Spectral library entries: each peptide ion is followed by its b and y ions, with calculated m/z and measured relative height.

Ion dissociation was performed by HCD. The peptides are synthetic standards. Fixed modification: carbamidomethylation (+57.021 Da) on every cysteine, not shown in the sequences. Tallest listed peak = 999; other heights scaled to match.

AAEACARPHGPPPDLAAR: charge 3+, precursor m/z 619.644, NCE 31
143.081 = 470 b2
175.119 = 200 y1
272.124 = 260 b3
343.161 = 60 b4
370.208 = 190 y7++
418.735 = 200 y8++
430.277 = 400 y4
447.246 = 30 y9++
482.725 = 60 b9++
511.235 = 190 b10++
545.304 = 40 y5
559.762 = 110 b11++
642.357 = 380 y6
677.871 = 320 y13++
714.328 = 70 b14++
730.330 = 140 b7
739.410 = 450 y7
757.886 = 709 y14++
793.404 = 999 y15++
836.462 = 200 y8
857.926 = 719 y16++
893.444 = 290 y17++
964.442 = 130 b9
1021.463 = 150 b10
1030.543 = 30 y10
1127.596 = 50 y11

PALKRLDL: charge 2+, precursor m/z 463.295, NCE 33
132.102 = 70 y1
169.097 = 559 b2
247.129 = 30 y2
282.181 = 60 b3
283.692 = 30 b5++
322.708 = 30 y5++
340.234 = 30 b6++
379.250 = 90 y6++
397.748 = 290 b7++
414.769 = 290 y7++
516.314 = 140 y4
566.377 = 40 b5
644.409 = 589 y5
757.493 = 909 y6
794.488 = 30 b7
828.530 = 999 y7

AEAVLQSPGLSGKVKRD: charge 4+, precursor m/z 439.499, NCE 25
134.045 = 10 y1
201.087 = 160 b2
272.124 = 100 b3
352.877 = 500 y10+++
371.193 = 160 b4
381.888 = 60 y11+++
395.233 = 60 y7++
418.241 = 20 y3
451.775 = 40 y8++
462.268 = 40 y13+++
480.285 = 200 y9++
484.277 = 130 b5
517.309 = 20 y4
518.970 = 20 y15+++
528.812 = 999 y10++
572.328 = 509 y11++
612.335 = 60 b6
636.357 = 90 y12++
692.899 = 120 y13++
699.367 = 20 b7
702.426 = 20 y6
789.458 = 30 y7
959.563 = 10 y9

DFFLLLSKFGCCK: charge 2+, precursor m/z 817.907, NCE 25
147.113 = 230 y1
263.103 = 340 b2
410.171 = 969 b3
523.255 = 559 b4
524.196 = 150 y4
556.783 = 190 y9++
613.325 = 330 y10++
636.339 = 460 b5
671.264 = 350 y5
686.859 = 270 y11++
749.423 = 170 b6
799.359 = 260 y6
886.391 = 999 y7
999.475 = 979 y8
1112.559 = 709 y9
1225.643 = 170 y10